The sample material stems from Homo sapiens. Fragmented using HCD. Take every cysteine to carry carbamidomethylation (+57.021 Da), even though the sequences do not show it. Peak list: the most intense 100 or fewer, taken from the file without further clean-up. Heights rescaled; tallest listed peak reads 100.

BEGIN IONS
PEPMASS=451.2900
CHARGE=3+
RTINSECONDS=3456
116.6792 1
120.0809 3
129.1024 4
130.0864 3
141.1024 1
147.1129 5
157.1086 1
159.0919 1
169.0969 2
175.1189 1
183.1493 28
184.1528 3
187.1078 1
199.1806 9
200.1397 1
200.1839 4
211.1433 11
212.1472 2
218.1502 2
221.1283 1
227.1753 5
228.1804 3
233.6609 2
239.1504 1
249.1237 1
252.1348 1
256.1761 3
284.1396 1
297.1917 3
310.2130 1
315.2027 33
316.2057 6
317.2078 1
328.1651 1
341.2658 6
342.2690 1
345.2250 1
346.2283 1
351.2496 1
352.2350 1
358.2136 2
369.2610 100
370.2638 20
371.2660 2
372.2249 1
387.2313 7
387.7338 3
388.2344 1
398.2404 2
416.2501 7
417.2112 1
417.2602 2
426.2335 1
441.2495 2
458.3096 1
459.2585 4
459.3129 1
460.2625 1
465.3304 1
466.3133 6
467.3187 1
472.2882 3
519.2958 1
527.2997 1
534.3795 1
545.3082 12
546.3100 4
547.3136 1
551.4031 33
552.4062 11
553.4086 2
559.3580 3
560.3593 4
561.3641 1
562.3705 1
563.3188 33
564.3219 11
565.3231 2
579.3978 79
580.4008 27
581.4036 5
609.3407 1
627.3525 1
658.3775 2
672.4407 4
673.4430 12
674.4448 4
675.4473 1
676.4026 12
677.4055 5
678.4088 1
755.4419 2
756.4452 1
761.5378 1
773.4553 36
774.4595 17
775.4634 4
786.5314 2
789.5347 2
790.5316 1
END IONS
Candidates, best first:
- RVLPLPIFTPAK	strong, 90%
Calculated monoisotopic mass: 1350.8387 Da; Precursor error: +7.0 ppm; Matched intensity: 88%; Bonds covered: 10 of 11; Source protein: Telethonin (TCAP, O15273); Residues: 87-98; Organism: Homo sapiens; Stretches of unproven order: R1-V2
Peak assignments:
y1 147.1129
y2 218.1502
y3 315.2027
y4 416.2501
y5 563.3188
y6 676.4026
y7 773.4553
y7++ 387.2313
b2 256.1761
b3 369.2610
b4 466.3133
b4++ 233.6609
b5 579.3978
b7 789.5347
y1-H2O 129.1024
y1-NH3 130.0864
y2-H2O 200.1397
y3-H2O 297.1917
y4-H2O 398.2404
y5-H2O 545.3082
y7-H2O 755.4419
b2-NH3 239.1504
b2-NH3++ 120.0809
b3-H2O 351.2496
b3-NH3 352.2350
a3 341.2658
a5 551.4031
a7 761.5378
internal-PA-CO 141.1024
internal-PA 169.0969
internal-LP-CO 183.1493
internal-LP 211.1433
internal-FT-CO 221.1283
internal-FT 249.1237
internal-VLP 310.2130
internal-PIF 358.2136
internal-FTPA 417.2112
internal-PIFT 459.2585
internal-PIFTPA 627.3525
internal-LP-CO iso1 184.1528
internal-LP iso1 212.1472
y3 iso1 316.2057
y3 iso2 317.2078
a3 iso1 342.2690
b3 iso1 370.2638
b3 iso2 371.2660
y7++ iso1 387.7338
y7++ iso2 388.2344
internal-PIFT iso1 460.2625
b4 iso1 467.3187
y5-H2O iso1 546.3100
y5-H2O iso2 547.3136
a5 iso1 552.4062
a5 iso2 553.4086
y5 iso1 564.3219
y5 iso2 565.3231
b5 iso1 580.4008
b5 iso2 581.4036
y6 iso1 677.4055
y6 iso2 678.4088
y7-H2O iso1 756.4452
y7 iso1 774.4595
y7 iso2 775.4634
b7 iso1 790.5316